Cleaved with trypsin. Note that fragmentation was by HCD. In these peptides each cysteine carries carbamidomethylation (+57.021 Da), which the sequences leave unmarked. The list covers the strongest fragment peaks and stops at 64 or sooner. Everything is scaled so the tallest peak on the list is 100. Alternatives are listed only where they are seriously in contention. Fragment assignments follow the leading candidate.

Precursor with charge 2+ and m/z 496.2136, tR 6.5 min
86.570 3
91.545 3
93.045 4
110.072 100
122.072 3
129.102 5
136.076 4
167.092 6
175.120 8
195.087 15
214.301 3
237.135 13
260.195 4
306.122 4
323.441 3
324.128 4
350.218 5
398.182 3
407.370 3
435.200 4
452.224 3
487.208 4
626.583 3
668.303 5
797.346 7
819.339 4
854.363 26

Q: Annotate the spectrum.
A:
mz,ion
175.120,y1
452.224,y3
668.303,y5
797.346,y6
854.363,y7
195.087,b2
324.128,b3
435.200,y3-17
306.122,b3-18
167.092,a2
487.208,parent-18^2
110.072,immonium H
136.076,immonium Y

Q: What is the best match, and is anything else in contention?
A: HGESEYNR (highly likely)

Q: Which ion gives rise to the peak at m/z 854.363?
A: You are looking at y7 at m/z 854.363, which corresponds to the last 7 residues (GESEYNR), charge 1+.

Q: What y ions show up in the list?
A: y1, y3, y5, y6 and y7.

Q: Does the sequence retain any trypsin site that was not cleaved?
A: No missed cleavages.